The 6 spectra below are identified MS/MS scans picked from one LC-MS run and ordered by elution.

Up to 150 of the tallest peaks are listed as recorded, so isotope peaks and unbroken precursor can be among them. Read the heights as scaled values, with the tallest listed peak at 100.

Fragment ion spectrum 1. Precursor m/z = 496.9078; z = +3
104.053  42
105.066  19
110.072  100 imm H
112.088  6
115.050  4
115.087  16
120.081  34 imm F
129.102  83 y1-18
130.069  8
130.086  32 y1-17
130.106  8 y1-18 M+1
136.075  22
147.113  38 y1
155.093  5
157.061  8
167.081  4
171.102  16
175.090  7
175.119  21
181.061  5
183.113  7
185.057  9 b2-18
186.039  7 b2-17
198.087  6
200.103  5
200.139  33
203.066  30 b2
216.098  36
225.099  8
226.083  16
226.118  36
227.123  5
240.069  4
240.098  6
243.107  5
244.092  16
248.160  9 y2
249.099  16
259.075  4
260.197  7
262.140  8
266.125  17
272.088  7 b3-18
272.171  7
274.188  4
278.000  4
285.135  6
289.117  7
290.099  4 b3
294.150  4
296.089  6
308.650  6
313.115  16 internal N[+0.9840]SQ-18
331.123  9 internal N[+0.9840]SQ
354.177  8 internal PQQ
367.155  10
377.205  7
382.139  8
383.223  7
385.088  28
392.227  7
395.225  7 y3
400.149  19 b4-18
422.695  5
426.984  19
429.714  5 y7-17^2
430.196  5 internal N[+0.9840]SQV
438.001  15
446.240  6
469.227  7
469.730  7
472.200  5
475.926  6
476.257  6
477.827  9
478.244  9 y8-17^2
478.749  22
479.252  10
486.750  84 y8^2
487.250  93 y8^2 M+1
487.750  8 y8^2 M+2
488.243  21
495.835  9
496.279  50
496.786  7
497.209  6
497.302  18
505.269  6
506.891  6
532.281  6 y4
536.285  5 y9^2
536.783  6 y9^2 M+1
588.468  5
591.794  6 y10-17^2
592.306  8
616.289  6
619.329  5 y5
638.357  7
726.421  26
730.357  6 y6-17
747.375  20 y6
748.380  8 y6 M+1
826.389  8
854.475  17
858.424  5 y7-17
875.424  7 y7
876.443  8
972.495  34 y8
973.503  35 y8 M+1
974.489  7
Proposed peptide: SN[+0.9840]SQVPQQSHFTK (99%)
Theoretical neutral mass: 1487.7005 Da
Mass error: +0.7 ppm
Residues whose order the peaks leave open: S1-N2

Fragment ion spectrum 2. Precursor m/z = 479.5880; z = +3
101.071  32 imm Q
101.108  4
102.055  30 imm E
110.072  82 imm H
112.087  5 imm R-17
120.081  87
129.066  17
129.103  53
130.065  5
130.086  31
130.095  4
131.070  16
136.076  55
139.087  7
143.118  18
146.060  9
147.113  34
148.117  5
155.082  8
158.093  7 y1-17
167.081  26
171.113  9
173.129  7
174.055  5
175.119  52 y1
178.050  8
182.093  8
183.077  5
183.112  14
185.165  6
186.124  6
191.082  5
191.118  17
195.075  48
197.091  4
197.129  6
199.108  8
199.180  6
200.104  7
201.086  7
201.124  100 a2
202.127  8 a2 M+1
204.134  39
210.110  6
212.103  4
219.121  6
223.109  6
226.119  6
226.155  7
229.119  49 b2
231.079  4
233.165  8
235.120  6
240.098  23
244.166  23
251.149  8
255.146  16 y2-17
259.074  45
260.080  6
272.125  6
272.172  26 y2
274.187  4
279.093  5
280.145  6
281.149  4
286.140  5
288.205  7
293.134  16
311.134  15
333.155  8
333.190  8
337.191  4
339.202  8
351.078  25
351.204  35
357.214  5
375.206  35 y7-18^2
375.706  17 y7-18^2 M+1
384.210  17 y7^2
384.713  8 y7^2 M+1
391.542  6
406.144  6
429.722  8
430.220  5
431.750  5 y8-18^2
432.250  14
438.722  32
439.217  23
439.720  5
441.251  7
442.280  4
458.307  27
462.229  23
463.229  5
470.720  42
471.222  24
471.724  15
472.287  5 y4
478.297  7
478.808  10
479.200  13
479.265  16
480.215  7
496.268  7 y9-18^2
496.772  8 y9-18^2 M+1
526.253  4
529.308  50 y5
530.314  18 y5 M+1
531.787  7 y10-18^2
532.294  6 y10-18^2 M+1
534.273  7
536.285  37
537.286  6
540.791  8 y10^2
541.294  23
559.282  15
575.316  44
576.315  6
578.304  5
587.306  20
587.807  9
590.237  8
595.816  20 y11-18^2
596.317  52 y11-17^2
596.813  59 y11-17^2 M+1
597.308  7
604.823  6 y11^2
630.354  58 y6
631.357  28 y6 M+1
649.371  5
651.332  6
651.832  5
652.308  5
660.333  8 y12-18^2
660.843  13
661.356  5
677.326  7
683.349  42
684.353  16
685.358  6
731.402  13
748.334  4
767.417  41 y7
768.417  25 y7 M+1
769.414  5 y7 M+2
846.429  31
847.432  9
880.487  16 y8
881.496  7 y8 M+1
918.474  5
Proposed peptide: VQ[+0.9840]QAELHTGSLPR (99%)
Theoretical neutral mass: 1435.7419 Da
Mass error: +0.2 ppm
Residues whose order the peaks leave open: V1-Q2, A4-E5, S10-L11

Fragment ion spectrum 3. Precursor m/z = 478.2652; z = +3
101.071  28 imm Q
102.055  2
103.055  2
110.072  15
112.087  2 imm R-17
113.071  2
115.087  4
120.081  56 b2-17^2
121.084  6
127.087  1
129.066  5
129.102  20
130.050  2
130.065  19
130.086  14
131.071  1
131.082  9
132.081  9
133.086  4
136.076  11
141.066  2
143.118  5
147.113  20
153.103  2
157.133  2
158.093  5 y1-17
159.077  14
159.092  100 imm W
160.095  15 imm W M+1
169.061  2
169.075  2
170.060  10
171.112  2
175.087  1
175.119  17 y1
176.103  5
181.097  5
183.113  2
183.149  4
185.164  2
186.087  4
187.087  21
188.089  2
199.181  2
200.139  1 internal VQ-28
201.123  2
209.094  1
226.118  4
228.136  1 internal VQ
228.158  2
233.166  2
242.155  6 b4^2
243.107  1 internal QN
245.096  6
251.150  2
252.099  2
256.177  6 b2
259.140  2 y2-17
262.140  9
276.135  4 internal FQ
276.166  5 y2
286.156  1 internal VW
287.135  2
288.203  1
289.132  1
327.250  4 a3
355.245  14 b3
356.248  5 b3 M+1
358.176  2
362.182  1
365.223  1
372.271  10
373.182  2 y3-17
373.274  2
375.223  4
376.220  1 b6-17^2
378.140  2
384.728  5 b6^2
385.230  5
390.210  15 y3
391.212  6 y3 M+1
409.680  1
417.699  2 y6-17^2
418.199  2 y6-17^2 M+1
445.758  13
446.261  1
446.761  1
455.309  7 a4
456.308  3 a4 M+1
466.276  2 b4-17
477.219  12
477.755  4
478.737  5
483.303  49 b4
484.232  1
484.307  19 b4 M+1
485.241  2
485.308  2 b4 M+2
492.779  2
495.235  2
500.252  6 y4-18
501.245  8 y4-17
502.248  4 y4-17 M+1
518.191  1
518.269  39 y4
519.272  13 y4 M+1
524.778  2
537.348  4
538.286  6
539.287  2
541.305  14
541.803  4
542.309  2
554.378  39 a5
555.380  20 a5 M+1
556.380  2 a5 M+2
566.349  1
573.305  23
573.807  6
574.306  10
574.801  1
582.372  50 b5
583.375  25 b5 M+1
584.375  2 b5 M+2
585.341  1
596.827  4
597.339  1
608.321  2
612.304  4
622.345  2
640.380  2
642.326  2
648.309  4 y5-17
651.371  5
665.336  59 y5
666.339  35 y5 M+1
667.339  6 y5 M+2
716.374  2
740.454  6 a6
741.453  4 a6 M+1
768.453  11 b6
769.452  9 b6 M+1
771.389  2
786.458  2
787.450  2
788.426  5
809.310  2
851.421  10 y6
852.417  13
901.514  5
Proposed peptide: RVVQVWFQNTR (99%)
Theoretical neutral mass: 1431.7735 Da
Mass error: +0.2 ppm
Residues whose order the peaks leave open: R1-V2
Likely interfering peptide: TGQPM[+15.9949]IHIYLDK (3+), giving y1 147.11, b2 159.08, y2 262.14, b3 287.14, y3 375.22, y4 538.29, y5 651.37, y6 788.43, y7 901.51

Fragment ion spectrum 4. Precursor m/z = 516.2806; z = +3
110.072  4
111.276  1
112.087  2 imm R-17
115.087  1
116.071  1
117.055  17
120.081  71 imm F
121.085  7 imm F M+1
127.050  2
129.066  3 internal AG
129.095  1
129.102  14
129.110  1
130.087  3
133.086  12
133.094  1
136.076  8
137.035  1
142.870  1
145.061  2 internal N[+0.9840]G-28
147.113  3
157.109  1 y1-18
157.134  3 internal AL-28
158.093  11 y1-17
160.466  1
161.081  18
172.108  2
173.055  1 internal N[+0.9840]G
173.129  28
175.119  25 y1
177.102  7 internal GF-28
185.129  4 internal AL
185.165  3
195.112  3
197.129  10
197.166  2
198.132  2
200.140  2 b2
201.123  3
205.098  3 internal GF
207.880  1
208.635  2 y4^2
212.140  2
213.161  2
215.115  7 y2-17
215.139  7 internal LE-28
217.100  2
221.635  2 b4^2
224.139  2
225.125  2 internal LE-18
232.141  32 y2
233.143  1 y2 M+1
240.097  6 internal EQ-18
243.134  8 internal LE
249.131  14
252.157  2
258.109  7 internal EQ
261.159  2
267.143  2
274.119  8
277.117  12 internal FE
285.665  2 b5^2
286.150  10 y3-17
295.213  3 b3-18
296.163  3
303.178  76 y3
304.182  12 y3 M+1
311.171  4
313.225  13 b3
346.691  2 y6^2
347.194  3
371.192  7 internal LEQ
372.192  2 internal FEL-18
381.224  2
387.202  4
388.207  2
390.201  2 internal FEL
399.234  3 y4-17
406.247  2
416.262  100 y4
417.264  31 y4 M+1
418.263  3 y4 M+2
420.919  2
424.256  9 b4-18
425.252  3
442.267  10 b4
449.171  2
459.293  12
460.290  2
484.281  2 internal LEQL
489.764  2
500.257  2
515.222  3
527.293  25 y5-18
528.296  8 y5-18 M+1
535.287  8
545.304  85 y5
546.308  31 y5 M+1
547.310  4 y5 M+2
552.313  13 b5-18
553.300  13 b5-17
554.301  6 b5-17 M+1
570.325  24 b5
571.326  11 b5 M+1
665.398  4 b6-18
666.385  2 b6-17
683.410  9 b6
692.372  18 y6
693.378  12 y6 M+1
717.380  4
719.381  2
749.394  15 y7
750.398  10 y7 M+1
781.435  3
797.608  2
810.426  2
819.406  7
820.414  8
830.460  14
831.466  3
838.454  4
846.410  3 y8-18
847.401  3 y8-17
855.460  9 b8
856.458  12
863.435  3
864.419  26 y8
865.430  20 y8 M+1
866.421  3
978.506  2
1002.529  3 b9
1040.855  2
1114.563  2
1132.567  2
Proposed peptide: KALEQLN[+0.9840]GFELAGR (99%)
Theoretical neutral mass: 1545.8151 Da
Mass error: +3.1 ppm
Residues whose order the peaks leave open: K1-A2

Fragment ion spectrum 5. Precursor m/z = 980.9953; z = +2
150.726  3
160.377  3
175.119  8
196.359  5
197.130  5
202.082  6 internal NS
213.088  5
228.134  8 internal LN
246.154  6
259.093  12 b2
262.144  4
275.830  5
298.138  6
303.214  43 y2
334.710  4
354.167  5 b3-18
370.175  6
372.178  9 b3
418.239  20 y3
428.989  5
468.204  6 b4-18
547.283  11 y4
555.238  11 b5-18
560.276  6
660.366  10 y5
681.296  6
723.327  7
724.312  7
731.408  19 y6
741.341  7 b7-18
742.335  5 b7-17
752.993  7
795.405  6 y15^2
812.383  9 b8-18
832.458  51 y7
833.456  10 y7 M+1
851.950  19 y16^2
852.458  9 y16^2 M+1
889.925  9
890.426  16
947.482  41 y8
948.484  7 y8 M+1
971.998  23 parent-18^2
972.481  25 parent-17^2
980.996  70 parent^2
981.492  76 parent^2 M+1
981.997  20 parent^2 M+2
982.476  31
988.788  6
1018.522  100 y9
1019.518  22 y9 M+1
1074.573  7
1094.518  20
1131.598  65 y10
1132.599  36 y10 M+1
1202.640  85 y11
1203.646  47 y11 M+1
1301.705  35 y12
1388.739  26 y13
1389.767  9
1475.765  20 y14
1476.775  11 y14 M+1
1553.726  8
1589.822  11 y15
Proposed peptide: EELNSSVAIADTALEDRK (99%)
Theoretical neutral mass: 1959.9749 Da
Mass error: +0.6 ppm
Residues whose order the peaks leave open: R17-K18

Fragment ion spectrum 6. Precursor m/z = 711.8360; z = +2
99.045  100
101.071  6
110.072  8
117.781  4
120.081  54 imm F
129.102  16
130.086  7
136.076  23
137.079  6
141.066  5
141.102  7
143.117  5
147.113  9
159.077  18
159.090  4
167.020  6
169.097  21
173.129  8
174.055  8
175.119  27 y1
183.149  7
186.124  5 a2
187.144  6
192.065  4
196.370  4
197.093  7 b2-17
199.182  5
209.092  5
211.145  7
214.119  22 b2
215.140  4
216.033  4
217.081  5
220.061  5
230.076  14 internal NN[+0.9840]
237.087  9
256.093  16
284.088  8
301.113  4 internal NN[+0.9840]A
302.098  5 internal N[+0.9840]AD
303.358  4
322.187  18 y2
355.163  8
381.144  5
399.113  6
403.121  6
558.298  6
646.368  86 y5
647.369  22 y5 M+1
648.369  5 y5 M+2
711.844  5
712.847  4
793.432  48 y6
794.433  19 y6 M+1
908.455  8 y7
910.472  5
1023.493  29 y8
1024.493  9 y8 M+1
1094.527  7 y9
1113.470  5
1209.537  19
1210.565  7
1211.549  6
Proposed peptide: VNN[+0.9840]ADDFPNLFR (99%)
Theoretical neutral mass: 1421.6575 Da
Mass error: -0.1 ppm
Residues whose order the peaks leave open: V1-N2, P8-L10

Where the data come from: Organism of origin: Homo sapiens. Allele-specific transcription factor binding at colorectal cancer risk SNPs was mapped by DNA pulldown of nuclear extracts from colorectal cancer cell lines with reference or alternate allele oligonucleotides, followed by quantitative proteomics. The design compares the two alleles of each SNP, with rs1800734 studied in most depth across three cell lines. Sample details: strain: COLO320. The digestion used trypsin. Fragment ions were generated by HCD.